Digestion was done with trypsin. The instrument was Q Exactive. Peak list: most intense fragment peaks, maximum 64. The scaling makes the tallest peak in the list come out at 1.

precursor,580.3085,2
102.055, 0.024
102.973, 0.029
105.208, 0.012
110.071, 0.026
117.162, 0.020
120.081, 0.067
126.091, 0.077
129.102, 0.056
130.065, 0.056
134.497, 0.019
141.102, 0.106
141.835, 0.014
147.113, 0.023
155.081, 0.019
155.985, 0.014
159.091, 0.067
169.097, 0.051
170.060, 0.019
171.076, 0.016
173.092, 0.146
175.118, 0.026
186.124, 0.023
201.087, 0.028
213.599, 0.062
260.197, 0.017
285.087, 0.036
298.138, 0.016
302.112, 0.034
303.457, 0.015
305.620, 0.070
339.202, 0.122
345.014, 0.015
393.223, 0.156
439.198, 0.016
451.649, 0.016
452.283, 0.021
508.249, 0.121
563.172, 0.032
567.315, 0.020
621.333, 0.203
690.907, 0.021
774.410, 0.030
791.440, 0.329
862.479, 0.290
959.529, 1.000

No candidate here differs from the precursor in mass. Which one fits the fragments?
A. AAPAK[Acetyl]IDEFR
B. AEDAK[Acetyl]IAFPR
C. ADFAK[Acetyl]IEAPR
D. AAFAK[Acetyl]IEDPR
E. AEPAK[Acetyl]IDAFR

Selected: E, AEPAK[Acetyl]IDAFR. Count the b and y ions that match: 1 for A, 3 for B, 1 for C, 1 for D and 9 for E.

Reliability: very strong
Fragment matches: {"175.118": "y1", "393.223": "y3", "508.249": "y4", "621.333": "y5", "791.440": "y6", "862.479": "y7", "959.529": "y8", "201.087": "b2", "298.138": "b3", "774.410": "y6-NH3", "173.092": "a2", "141.102": "int. PA-CO", "169.097": "int. PA", "339.202": "int. PAK[Acetyl]", "452.283": "int. PAK[Acetyl]I", "567.315": "int. PAK[Acetyl]ID", "102.055": "imm E", "120.081": "imm F", "126.091": "imm K(ac)-NH3"}